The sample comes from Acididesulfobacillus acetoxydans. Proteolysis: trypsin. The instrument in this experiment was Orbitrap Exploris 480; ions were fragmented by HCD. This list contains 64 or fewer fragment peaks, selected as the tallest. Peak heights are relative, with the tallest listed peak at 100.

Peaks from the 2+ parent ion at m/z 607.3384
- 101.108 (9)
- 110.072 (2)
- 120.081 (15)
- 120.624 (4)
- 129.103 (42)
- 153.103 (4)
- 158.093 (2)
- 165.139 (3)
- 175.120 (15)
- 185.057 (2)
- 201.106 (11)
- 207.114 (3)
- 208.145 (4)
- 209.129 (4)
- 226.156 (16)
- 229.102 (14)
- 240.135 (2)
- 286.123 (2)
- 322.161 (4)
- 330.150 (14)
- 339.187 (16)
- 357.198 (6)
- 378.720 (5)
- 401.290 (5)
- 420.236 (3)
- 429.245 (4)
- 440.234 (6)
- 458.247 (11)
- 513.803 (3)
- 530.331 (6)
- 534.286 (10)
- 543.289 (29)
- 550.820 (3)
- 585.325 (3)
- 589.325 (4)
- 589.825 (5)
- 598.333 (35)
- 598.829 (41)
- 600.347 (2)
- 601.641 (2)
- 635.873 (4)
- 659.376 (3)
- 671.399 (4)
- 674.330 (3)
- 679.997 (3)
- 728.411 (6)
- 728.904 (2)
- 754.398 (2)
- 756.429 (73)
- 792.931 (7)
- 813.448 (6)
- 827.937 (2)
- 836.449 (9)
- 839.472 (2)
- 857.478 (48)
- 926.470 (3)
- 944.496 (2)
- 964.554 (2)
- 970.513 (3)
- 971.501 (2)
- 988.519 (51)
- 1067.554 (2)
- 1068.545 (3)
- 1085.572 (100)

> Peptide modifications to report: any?
No, nothing to report.

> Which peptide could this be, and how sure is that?
KPMTPEELLR, 99%

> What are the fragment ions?
175.120  y1
401.290  y3
530.331  y4
659.376  y5
756.429  y6
378.720  y6^2
857.478  y7
429.245  y7^2
988.519  y8
1085.572  y9
543.289  y9^2
226.156  b2
357.198  b3
458.247  b4
926.470  b8
158.093  y1-17
839.472  y7-18
420.236  y7-18^2
970.513  y8-18
971.501  y8-17
1067.554  y9-18
1068.545  y9-17
534.286  y9-18^2
208.145  b2-18
209.129  b2-17
339.187  b3-18
440.234  b4-18
101.108  a1
598.333  parent-18^2
598.829  parent-17^2
201.106  internal PM-28
229.102  internal PM
330.150  internal PMT

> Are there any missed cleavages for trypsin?
Zero missed sites.

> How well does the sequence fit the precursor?
A theoretical m/z of 607.3341 puts the error at +7.1 ppm.